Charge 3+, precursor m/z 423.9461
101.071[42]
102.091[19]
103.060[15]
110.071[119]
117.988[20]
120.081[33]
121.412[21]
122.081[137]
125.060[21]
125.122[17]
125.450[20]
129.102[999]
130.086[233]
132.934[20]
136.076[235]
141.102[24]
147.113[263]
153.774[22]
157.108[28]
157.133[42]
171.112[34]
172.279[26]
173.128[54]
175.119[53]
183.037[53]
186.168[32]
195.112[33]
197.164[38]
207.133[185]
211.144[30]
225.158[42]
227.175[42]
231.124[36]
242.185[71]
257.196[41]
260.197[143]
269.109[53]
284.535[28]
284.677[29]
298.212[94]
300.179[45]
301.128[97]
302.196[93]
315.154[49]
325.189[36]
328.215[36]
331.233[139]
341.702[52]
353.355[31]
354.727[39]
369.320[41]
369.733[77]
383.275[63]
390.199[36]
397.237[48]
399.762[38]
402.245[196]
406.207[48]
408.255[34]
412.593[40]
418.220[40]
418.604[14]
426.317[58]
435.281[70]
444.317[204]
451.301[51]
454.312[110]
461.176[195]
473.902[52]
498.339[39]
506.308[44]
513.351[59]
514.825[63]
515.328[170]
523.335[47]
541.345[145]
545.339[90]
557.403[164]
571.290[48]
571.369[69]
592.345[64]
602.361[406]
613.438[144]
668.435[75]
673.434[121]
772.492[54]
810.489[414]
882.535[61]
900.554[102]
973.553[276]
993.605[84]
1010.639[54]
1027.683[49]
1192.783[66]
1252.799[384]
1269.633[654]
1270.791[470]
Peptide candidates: {"KLKQSQLLALK": "near certain, 99%"}
Elemental formula: C58H108N16O15
Theoretical neutral mass: 1268.8180 Da
Intensity explained: 30%
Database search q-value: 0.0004
Stretches of unproven order: S5-Q6
Ions assigned:
147.113: y1
260.197: y2
331.233: y3
444.317: y4
557.403: y5
772.492: y7
900.554: y8
514.825: y9++
571.369: y10++
242.185: b2
498.339: b4
1010.639: b9
129.102: y1-H2O
130.086: y1-NH3
668.435: y6-NH3
882.535: y8-H2O
506.308: y9-NH3++
225.158: b2-NH3
284.677: b5-NH3++
993.605: b9-NH3
101.071: immonium Q

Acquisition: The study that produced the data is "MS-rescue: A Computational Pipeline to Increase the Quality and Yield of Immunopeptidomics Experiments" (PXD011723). This sample is of Homo sapiens origin. The analysis was done without digesting the sample with a protease. The data come from Orbitrap Fusion Lumos.